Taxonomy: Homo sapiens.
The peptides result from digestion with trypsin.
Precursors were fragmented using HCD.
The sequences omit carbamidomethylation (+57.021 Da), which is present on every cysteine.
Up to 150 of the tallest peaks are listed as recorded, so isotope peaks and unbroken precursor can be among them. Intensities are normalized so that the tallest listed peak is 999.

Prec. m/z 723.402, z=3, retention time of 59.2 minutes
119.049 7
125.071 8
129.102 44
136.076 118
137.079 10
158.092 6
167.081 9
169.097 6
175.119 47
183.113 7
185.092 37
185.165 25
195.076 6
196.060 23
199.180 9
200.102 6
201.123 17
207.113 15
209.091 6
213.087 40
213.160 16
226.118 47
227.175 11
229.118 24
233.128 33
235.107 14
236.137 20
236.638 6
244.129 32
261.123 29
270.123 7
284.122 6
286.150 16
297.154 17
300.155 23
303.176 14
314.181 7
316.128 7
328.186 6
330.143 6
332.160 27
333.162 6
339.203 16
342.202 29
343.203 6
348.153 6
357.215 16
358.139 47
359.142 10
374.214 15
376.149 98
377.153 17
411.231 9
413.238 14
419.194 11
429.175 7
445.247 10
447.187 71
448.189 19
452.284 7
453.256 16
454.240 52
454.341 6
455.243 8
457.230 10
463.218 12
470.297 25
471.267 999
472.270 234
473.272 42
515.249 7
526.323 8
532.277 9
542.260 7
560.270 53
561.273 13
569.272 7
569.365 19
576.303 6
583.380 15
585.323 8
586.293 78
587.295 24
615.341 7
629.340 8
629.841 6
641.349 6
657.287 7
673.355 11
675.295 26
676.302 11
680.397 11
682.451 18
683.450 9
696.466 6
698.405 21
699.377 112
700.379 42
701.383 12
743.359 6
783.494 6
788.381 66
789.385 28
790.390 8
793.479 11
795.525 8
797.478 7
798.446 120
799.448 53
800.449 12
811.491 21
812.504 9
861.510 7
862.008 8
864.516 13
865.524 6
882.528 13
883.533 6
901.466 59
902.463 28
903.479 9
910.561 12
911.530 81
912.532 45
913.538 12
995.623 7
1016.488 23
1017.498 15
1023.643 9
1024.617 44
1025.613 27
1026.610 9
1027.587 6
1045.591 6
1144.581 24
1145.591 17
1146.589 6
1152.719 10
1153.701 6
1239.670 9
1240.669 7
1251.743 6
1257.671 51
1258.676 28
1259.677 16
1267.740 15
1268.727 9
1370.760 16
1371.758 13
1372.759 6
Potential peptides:
* DPYALDLIDKLLVLDPAQR	very strong
PTMs: none; Share of listed intensity explained: 88%; Bonds covered: 17 of 18; Protein's organism: Homo sapiens; Neutral mass: 2167.184 Da; Stretches of unproven order: D1-P2
Fragment annotation: {"136.076": "imm. Y", "137.079": "imm. Y 13C", "158.092": "y1-NH3", "169.097": "PA internal", "175.119": "y1", "185.092": "a2", "185.165": "LV-CO internal", "195.076": "b2-H2O", "199.180": "LI-CO internal", "200.102": "AQ internal", "201.123": "LD-CO internal", "207.113": "YA-CO internal", "213.087": "b2", "213.160": "LV internal", "227.175": "LI internal", "229.118": "LD internal", "233.128": "PY-CO internal", "235.107": "YA internal", "236.137": "y4 2+", "236.638": "y4 2+ 13C", "244.129": "DK internal", "261.123": "PY internal", "284.122": "DPA internal", "286.150": "y2-NH3", "297.154": "PAQ internal", "300.155": "ALD internal", "303.176": "y2", "328.186": "VLD internal", "332.160": "PYA internal", "333.162": "PYA internal 13C", "342.202": "LDL internal", "343.203": "LDL internal 13C", "348.153": "a3", "357.215": "IDK internal", "358.139": "b3-H2O", "359.142": "b3-H2O 13C", "374.214": "y3", "376.149": "b3", "377.153": "b3 13C", "413.238": "ALDL internal", "419.194": "a4", "429.175": "b4-H2O", "445.247": "PYAL internal", "447.187": "b4", "448.189": "b4 13C", "453.256": "y4-H2O", "454.240": "y4-NH3", "454.341": "KLLV internal", "455.243": "y4-NH3 13C", "457.230": "DLID internal", "463.218": "YALD internal", "470.297": "LIDK internal", "471.267": "y4", "472.270": "y4 13C", "473.272": "y4 13C2", "532.277": "a5", "542.260": "b5-H2O", "560.270": "b5", "561.273": "b5 13C", "569.272": "y5-NH3", "586.293": "y5", "587.295": "y5 13C", "629.340": "b11 2+", "629.841": "b11 2+ 13C", "657.287": "b6-H2O", "673.355": "PYALDL internal", "675.295": "b6", "676.302": "b6 13C", "699.377": "y6", "700.379": "y6 13C", "701.383": "y6 13C2", "788.381": "b7", "789.385": "b7 13C", "790.390": "b7 13C2", "798.446": "y7", "799.448": "y7 13C", "800.449": "y7 13C2", "861.510": "y15 2+", "862.008": "y15 2+ 13C", "901.466": "b8", "902.463": "b8 13C", "911.530": "y8", "912.532": "y8 13C", "913.538": "y8 13C2", "1016.488": "b9", "1017.498": "b9 13C", "1024.617": "y9", "1025.613": "y9 13C", "1026.610": "y9 13C2", "1144.581": "b10", "1145.591": "b10 13C", "1146.589": "b10 13C2", "1152.719": "y10", "1239.670": "b11-H2O", "1240.669": "b11-H2O 13C", "1257.671": "b11", "1258.676": "b11 13C", "1259.677": "b11 13C2", "1267.740": "y11", "1370.760": "b12", "1371.758": "b12 13C", "1372.759": "b12 13C2"}